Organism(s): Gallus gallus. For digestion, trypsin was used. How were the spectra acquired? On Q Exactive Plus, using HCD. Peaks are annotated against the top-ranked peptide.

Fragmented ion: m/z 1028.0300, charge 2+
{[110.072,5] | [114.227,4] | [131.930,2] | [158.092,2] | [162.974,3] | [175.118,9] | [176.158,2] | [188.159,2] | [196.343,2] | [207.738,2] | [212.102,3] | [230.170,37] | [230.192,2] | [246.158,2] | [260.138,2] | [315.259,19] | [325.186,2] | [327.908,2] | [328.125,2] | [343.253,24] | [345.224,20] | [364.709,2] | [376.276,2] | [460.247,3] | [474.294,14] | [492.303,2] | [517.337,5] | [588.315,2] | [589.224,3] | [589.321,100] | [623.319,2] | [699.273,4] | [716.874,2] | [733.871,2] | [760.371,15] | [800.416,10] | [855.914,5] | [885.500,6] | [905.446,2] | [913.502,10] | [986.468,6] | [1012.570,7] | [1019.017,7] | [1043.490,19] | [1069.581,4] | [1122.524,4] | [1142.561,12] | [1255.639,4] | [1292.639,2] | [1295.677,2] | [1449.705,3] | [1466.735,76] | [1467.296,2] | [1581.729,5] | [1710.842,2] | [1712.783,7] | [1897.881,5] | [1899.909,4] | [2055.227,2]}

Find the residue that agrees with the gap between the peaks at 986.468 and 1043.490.
Taking the difference yields 57.022, in agreement with glycine (G), residue mass 57.021.

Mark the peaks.
589.32 = b3; 1466.74 = y13; 230.17 = intact tag; 343.25 = b1; 345.22 = y3; 315.26 = a1; 1043.49 = y9; 760.37 = y6; 474.29 = b2; 1142.56 = y10; 913.50 = b6; 800.42 = b5; 175.12 = y1; 1019.02 = precursor-H2O 2+; 1012.57 = b7; 986.47 = y8; 885.50 = a6; 855.91 = b13 2+; 110.07 = imm(H); 1069.58 = b8; 1255.64 = y11; 1449.71 = y13-NH3; 460.25 = y4; 212.10 = int PN; 1295.68 = b10; 1710.84 = b13; 733.87 = y13 2+; 716.87 = b11 2+; 623.32 = y5; 325.19 = int PNI; 158.09 = y1-NH3; 246.16 = y2; 905.45 = b14 2+

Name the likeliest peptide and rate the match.
1) [TMT6plex]-IMDPNIVGPEHYDVAR	0.99

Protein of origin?
ATP synthase F(1) complex catalytic subunit beta, mitochondrial (ATP5F1B, Q5ZLC5), residues 412 to 427; it is shared, with other genes numbering 1.

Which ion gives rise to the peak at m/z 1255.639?
m/z 1255.639 is y11: the last 11 residues (IVGPEHYDVAR), charge 1+.

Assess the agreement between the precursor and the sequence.
Theoretical m/z 1028.0302; mass error -0.2 ppm.